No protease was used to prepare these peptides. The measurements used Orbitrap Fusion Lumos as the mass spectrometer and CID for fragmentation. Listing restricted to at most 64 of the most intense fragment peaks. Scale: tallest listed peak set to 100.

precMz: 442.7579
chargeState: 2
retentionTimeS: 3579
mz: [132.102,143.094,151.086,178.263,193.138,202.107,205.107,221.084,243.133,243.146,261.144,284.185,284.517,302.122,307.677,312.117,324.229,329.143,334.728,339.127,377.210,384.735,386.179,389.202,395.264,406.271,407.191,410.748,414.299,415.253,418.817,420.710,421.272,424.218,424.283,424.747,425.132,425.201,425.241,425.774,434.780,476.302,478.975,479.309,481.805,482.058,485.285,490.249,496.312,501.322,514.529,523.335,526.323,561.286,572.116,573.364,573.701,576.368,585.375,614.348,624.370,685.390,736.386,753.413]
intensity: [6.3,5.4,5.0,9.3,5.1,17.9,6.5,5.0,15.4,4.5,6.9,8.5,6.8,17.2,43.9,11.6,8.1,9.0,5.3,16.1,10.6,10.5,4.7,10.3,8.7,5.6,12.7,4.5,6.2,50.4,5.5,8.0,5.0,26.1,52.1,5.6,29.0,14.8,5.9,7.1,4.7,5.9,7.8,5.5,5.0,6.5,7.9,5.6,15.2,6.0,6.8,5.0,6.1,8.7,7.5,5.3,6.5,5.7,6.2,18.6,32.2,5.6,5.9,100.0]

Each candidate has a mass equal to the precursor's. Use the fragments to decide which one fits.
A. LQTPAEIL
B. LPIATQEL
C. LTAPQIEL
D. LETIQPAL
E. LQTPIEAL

B, that is, LPIATQEL.

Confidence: 99%
Fragment assignments: 132.102 (y1), 243.133 (y2-H2O), 261.144 (y2), 324.229 (b3), 389.202 (y3), 395.264 (b4), 490.249 (y4), 496.312 (b5), 561.286 (y5), 624.370 (b6), 736.386 (b7-NH3), 753.413 (b7)